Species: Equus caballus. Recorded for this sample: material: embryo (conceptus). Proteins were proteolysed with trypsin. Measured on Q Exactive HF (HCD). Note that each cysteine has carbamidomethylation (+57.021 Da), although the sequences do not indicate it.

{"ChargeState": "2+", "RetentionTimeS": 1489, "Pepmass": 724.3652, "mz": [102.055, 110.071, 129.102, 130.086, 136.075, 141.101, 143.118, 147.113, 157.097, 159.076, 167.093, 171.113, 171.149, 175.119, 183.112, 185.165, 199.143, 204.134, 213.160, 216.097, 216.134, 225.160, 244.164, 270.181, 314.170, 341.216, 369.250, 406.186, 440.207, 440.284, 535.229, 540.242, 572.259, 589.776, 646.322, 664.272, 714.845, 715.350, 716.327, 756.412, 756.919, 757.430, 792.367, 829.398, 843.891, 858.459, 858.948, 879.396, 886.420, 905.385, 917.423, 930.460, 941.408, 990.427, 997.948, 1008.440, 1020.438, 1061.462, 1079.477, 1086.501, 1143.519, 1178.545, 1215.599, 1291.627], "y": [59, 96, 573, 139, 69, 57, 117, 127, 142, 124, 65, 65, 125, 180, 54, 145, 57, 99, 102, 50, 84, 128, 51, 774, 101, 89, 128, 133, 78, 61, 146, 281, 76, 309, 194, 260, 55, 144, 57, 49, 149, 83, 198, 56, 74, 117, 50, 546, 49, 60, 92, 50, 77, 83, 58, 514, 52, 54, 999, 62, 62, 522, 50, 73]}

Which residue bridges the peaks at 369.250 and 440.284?
The gap comes to 71.034. The residue that fits is alanine (A), residue mass 71.037.

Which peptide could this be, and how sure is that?
GVIVAESKEEACR
Reliability: firm, 99%
Not ruled out: none

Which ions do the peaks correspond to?
1079.477  y9
270.181  b3
129.102  a2
879.396  y7
1178.545  y10
1008.440  y8
589.776  y10++
540.242  y9++
664.272  y5
792.367  y6
646.322  y11++
175.119  y1
535.229  y4
185.165  internal-VI-CO
157.097  b2
406.186  y3
369.250  b4
143.118  internal-VA-CO
213.160  internal-VI
216.134  internal-SK
990.427  y8-H2O
440.207  y7++
1291.627  y11
171.113  internal-VA
440.284  b5
102.055  E immonium
1061.462  y9-H2O

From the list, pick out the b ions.
b2, b3, b4 and b5.

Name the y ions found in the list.
y1, y3, y4, y5, y6, y7, y8, y9, y10 and y11.

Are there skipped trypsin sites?
1 missed, following K8.

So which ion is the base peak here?
The peak at m/z 1079.477 is y9: the last 9 residues (AESKEEACR), charge 1+.